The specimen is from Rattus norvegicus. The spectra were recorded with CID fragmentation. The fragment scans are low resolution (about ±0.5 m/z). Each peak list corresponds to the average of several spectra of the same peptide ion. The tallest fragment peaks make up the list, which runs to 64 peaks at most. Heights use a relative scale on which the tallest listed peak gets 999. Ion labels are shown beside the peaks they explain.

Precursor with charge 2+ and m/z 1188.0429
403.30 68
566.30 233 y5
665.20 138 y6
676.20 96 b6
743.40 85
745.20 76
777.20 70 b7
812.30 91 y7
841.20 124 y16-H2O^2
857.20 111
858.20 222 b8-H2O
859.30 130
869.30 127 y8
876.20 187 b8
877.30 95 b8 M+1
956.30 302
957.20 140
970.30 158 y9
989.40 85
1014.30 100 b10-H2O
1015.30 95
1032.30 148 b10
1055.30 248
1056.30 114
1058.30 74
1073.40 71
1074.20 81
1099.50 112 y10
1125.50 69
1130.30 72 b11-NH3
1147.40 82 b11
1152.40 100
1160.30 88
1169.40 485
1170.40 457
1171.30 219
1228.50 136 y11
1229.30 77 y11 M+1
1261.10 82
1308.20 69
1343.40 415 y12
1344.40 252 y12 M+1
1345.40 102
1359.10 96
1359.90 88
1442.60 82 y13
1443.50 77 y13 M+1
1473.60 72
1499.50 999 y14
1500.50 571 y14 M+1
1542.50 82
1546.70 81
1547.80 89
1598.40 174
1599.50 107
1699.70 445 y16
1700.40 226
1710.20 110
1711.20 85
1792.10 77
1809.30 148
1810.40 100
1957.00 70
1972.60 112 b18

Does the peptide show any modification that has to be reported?
Negative.

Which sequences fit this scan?
DEGFNITVGVDEETGFVYGGNR [0.99]

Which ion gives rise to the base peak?
The m/z 1499.50 peak is y14, meaning the last 14 residues (GVDEETGFVYGGNR), charge 1+.